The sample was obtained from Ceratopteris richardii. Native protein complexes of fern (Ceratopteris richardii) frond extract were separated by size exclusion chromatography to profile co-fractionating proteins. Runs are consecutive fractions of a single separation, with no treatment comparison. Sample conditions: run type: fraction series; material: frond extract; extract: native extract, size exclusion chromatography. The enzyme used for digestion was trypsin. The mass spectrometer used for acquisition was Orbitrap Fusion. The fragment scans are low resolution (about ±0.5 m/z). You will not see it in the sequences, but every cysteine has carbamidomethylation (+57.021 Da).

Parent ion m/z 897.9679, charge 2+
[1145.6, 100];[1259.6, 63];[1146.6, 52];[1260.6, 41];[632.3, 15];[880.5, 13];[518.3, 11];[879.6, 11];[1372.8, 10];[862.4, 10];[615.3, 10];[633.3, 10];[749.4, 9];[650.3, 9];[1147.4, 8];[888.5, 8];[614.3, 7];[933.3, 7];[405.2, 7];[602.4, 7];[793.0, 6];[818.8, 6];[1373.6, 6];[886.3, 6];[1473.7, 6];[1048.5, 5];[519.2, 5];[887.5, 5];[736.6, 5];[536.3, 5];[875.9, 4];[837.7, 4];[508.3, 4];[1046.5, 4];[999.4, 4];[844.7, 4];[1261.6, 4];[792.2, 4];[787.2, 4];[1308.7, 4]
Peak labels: 602.4 -> y5, 749.4 -> y6, 1048.5 -> y9, 1145.6 -> y10, 1259.6 -> y11, 1372.8 -> y12, 1473.7 -> y13, 536.3 -> b5, 650.3 -> b6, 933.3 -> b9, 1046.5 -> b10, 1308.7 -> b12, 405.2 -> b4-H2O, 518.3 -> b5-H2O, 632.3 -> b6-H2O, 508.3 -> a5, 862.4 -> b8 or y7, 1146.6 -> y10 isotope, 1260.6 -> y11 isotope, 1373.6 -> y12 isotope
Best candidate: TGYTINPDALFDIQVK
Certainty: secure
Modifications: none | Chemical formula: C82H127N19O26 | Matched intensity: 75% | Bonds covered: 9 of 15 | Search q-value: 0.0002 | Source protein: Alpha-1,4 glucan phosphorylase (KP509_11G073600, A0A8T2TR40) | Protein positions: 679-694 | Residues whose order the peaks leave open: T1-Y3, D8-A9, I13-K16